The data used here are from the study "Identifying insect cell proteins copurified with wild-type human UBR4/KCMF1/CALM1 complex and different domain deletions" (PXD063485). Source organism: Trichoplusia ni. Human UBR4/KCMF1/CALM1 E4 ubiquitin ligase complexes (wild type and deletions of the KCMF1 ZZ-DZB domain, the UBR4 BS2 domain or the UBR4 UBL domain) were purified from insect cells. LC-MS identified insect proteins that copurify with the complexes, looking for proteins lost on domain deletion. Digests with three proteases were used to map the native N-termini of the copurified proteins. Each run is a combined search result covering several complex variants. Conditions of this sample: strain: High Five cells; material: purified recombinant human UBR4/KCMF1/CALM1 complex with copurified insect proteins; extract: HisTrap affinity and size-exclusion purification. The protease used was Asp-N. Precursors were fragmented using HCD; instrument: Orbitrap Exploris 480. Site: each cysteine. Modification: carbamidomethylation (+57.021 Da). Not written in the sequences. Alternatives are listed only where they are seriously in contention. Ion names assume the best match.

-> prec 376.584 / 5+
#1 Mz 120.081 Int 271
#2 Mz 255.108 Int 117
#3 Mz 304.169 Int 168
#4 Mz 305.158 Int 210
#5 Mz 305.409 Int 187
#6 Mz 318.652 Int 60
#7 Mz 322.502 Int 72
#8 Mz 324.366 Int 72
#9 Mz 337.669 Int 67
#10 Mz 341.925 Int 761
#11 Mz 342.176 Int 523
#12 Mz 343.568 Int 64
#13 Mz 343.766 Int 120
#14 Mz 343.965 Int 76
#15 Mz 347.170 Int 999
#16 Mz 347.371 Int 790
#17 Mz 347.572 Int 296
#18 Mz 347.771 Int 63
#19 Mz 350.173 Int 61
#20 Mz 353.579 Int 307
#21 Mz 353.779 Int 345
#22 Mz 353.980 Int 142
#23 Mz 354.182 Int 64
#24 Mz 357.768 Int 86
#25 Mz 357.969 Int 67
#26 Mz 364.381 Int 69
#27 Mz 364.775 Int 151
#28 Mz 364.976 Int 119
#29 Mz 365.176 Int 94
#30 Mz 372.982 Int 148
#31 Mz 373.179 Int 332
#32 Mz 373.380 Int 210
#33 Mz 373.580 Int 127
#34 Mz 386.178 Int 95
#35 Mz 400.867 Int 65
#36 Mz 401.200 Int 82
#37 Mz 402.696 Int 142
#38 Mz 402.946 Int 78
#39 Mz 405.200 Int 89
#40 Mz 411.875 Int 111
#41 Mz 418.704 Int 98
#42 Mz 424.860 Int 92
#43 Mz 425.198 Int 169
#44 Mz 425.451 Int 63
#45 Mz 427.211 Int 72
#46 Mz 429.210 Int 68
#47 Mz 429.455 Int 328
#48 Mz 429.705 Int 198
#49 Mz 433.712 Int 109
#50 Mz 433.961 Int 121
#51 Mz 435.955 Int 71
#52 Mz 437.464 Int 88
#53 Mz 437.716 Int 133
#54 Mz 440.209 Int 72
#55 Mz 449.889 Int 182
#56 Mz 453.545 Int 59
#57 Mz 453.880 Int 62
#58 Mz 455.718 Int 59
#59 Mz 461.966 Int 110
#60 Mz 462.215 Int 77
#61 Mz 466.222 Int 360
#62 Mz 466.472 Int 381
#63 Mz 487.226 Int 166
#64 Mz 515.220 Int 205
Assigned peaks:
y4^2+ 304.17
y6^2+ +SD 405.20
y7^3+ +R 322.50
y13^5+ 353.58
b3 +DRN 386.18
b4 +E 515.22
b10^3+ 424.86
y2-NH3 305.16
b2-NH3 255.11
a4 487.23
parent-H2O^5+ 372.98
parent-NH3^5+ 373.18
imm F 120.08
y13^5+ isotope 353.78
y13^5+ 2nd isotope 353.98
y13^5+ 3rd isotope 354.18
parent-NH3^5+ isotope 373.38
parent-NH3^5+ 2nd isotope 373.58
Peptide call: DRNENRERSDRERF (prob. 90%)
Modified residues: none | Monoisotopic mass: 1877.8841 Da | Bonds covered: 6 of 13 | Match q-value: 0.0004 | Source protein: Protein PRRC2C-like (LOC113493000, A0A7E5VE28) | Observed mass: 1877.884 Da | Order not fixed by the main ion series: R2-N3, N5-E7, S9-D10, R11-F14